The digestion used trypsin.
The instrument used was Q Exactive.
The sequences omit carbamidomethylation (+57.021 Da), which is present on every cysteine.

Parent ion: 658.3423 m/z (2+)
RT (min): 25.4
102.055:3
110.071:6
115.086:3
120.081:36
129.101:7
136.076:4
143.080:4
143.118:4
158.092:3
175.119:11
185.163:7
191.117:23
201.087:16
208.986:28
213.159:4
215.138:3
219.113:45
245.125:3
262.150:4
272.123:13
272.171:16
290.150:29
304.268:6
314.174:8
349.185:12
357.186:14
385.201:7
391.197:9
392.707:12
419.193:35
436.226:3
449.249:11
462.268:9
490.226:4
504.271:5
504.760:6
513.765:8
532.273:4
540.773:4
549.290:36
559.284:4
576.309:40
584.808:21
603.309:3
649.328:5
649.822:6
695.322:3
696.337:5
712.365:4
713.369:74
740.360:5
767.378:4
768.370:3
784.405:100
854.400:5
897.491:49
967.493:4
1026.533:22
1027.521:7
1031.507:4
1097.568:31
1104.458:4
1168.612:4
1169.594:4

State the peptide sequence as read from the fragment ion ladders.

The 2+ precursor at m/z 658.3423 corresponds to a neutral mass of 1314.670 Da.

For the y series, read from the C-terminus and start from water plus a proton (19.018):
y1 175.119: +156.101 = R
y2 262.150: +87.031 = S
y3 349.185: +87.035 = S
y4 462.268: +113.083 = L/I
y5 576.309: +114.041 = N
y6 713.369: +137.060 = H
y7 784.405: +71.036 = A
y8 897.491: +113.086 = L/I
y9 1026.533: +129.042 = E
y10 1097.568: +71.035 = A
y11 1168.612: +71.044 = A
Delta (MH+ - last y): 147.07 = F

Here is the b series, read from the N-terminus and starting from a proton (1.007):
b2 219.113: +218.106 = a gap consistent with A + F
b3 290.150: +71.037 = A
b4 419.193: +129.043 = E
b5 532.273: +113.080 = L/I
b6 603.309: +71.036 = A
b ion 967.493: +364.184 = residues left unassigned
From the final b ion to the whole peptide (MH+ minus water): 330.17 = residues left unassigned

The matching peptide is FAAEIAHNISSR; 1314.668 Da is its calculated mass. The steps do not tell L from I, so the letters chosen there are not shown by the ladders.

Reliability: 99%
Peak labels: 102.055 imm. E | 110.071 imm. H | 115.086 int(AA-CO) | 120.081 imm. F | 143.080 int(AA) | 158.092 y1-NH3 | 175.119 y1 | 191.117 a2 | 201.087 int(AE) | 219.113 b2 | 245.125 y2-NH3 | 262.150 y2 | 272.123 int(AAE) | 290.150 b3 | 349.185 y3 | 357.186 y6²⁺ | 391.197 a4 | 392.707 y7²⁺ | 419.193 b4 | 449.249 y8²⁺ | 462.268 y4 | 504.760 y9-H2O²⁺ | 513.765 y9²⁺ | 532.273 b5 | 540.773 y10-NH3²⁺ | 549.290 y10²⁺ | 559.284 y5-NH3 | 576.309 y5 | 584.808 y11²⁺ | 603.309 b6 | 649.328 parent-H2O²⁺ | 649.822 parent-NH3²⁺ | 696.337 y6-NH3 | 713.369 y6 | 767.378 y7-NH3 | 784.405 y7 | 897.491 y8 | 967.493 b9 | 1026.533 y9 | 1097.568 y10 | 1168.612 y11